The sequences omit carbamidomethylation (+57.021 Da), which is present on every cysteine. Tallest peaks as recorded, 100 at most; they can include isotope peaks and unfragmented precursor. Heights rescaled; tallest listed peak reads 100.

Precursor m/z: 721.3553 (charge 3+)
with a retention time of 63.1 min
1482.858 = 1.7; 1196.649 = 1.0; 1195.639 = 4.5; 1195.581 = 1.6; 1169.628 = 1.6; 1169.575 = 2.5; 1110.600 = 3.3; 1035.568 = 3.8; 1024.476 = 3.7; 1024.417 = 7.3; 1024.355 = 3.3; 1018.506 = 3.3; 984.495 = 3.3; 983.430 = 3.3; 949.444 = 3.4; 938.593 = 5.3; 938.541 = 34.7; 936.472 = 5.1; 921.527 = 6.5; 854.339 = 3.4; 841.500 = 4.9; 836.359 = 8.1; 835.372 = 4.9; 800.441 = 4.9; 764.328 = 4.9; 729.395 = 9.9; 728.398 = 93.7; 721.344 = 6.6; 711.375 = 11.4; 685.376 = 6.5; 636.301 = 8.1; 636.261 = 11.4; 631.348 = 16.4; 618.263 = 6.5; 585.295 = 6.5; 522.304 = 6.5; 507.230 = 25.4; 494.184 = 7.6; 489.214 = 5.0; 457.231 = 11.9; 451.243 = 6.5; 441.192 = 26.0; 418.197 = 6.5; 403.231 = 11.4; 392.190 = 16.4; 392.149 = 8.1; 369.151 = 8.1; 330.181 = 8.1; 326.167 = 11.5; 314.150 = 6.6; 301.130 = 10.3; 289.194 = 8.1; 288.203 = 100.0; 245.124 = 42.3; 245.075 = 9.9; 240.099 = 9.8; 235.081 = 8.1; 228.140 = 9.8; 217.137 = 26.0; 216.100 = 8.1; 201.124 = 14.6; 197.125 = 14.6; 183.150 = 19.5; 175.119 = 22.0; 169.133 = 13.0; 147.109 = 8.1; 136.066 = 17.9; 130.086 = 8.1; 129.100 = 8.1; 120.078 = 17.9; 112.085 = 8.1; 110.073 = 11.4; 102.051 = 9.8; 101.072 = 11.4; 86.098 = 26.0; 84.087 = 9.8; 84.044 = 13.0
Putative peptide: LSPFFDEMGAEPLPVEDIR [0.99]
Modifications: none; Formula: C98H148N22O31S; Calculated mass: 2161.0402 Da; Mass error: +1.8 ppm; Cleavages seen: 9 of 18; Precursor neutral mass: 2161.044 Da; Residues whose order the peaks leave open: L1-S2, P3-M8, G9-E11, V15-E16
Marked peaks:
y2: 288.203
y6: 728.398
y8: 938.541
imm L/I: 86.098
internal-PVED: 441.192
internal-PFFD: 507.230
y1: 175.119
imm F: 120.078
y5: 631.348
internal-PV: 197.125
b2: 201.124
imm E-18: 84.044
internal-PV-28: 169.133
internal-VEDI: 457.231
internal-PVE: 326.167
internal-PFFDE: 636.261
y6-17: 711.375
y3: 403.231
internal-DE: 245.075
y6 iso1: 729.395
imm R-17: 112.085
internal-FDE: 392.149
y8-17: 921.527
y7: 841.500
y11: 1195.639
y11 iso1: 1196.649

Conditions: Phosphoproteomic-style LC-MS/MS runs of what is probably Klebsiella pneumoniae, with peptides enriched by hydroxy acid-modified metal oxide chromatography (HAMMOC). Runs include enriched samples, a precipitate fraction and a magA-labelled sample set, each in duplicate. Proteins were subjected to digestion with trypsin.